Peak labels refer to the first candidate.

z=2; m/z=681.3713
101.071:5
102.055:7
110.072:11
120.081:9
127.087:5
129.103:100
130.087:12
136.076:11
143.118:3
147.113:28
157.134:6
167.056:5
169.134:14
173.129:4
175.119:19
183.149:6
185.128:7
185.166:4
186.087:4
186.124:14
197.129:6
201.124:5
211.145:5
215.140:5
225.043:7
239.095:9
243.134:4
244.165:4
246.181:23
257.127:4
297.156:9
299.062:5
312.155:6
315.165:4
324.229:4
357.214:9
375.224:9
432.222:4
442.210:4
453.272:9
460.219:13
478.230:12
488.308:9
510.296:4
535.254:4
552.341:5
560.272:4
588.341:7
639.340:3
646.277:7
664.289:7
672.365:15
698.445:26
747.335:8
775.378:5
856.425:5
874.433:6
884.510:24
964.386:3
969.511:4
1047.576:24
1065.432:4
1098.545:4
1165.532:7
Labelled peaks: y1 +K = 147.113, y2 +V = 246.181, y3 +E = 375.224, y4 +I = 488.308, y6 +PI = 698.445, y8 +GE = 884.510, y9 +Y = 1047.576, y10++ +K = 588.341, b3 +EGK = 315.165, b4 +Y = 478.230, b5 +G = 535.254, b6 +E = 664.289, b8 +PI = 874.433, y1-H2O = 129.103, y1-NH3 = 130.087, y3-H2O = 357.214, b3-H2O = 297.156, b4-H2O = 460.219, b8-H2O = 856.425, b9-H2O = 969.511, b10-H2O = 1098.545, a1 = 102.055, parent-H2O++ = 672.365, internal PI-CO = 183.149, internal GK = 186.124, internal PI = 211.145, internal IE-CO = 215.140, internal IE = 243.134, internal PII = 324.229, internal EPII = 453.272, internal PIIEV = 552.341, imm. Y = 136.076
Best hit: EGKYGEPIIEVK, probability 99%
Modifications: none
Theoretical neutral mass: 1360.7238 Da
Mass error: +3.1 ppm
Bonds covered: 9 of 11
Protein: ABC transporter related protein (Moth_0707, Q2RKL4)
Protein positions: 294-305
Neutral mass: 1360.728 Da
Residues whose order the peaks leave open: E1-G2, P7-I8

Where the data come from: Material from Moorella thermoacetica ATCC 39073 was analysed. Conditions of this sample: strain: ATCC 39073; material: spores; treatment: sporulation at 55 °C; medium: meat liver agar; extract: total spore protein extract. Proteins were cut into peptides with trypsin. The instrument was Exactive Plus, and the fragmentation method was HCD.